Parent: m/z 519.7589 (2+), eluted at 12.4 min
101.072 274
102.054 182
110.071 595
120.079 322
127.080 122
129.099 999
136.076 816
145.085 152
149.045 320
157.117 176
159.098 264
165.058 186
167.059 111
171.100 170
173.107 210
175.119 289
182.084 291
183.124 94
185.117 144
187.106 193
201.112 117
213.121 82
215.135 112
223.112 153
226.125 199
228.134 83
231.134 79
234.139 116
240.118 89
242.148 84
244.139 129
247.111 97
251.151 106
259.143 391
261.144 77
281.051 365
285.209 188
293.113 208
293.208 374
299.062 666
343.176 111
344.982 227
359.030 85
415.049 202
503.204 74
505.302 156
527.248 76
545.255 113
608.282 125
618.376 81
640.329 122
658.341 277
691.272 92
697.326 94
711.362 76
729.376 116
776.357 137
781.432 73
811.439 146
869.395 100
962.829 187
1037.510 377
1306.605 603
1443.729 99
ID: DKAETLAQY
Probability correct: 80%
Peaks accounted for:
182.084  y1
545.255  b5
658.341  b6
729.376  b7
293.113  y2-NH3
527.248  b5-H2O
640.329  b6-H2O
711.362  b7-H2O
101.072  immonium Q
102.054  immonium E
136.076  immonium Y

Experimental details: Protease for the digest: trypsin.